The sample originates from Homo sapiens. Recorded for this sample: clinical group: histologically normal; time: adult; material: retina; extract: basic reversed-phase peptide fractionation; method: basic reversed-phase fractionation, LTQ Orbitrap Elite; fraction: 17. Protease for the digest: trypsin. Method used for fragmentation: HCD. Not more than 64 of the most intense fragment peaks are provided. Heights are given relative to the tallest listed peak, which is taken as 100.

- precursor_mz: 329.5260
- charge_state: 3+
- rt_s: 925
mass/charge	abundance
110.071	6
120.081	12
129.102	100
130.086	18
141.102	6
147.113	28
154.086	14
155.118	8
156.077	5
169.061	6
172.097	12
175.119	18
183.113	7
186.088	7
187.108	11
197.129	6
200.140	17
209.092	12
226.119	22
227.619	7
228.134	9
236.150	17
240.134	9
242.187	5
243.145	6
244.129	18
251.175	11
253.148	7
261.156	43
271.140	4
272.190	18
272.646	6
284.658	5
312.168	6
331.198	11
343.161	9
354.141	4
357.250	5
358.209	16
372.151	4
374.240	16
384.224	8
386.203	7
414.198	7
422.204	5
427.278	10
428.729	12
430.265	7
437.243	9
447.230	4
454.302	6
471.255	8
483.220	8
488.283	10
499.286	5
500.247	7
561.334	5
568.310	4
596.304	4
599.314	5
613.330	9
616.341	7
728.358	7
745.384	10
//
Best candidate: LKEGANINK (99%)
Modifications: none; Elemental formula: C42H75N13O14; Backbone bonds with an ion: 7 of 8; Neutral mass: 985.556 Da; Residues whose order the peaks leave open: G4-A5
Peak assignments: 129.102 (y1-H2O), 130.086 (y1-NH3), 147.113 (y1), 242.187 (b2), 243.145 (y2-H2O), 244.129 (y2-NH3), 261.156 (y2), 372.151 (int(EGAN)), 374.240 (y3), 386.203 (int(KEGA)), 428.729 (y8-NH3^2+), 437.243 (y8^2+), 471.255 (y4-NH3), 488.283 (y4), 499.286 (b5), 596.304 (b6-NH3), 599.314 (y6-NH3), 613.330 (b6), 616.341 (y6), 728.358 (y7-NH3), 745.384 (y7)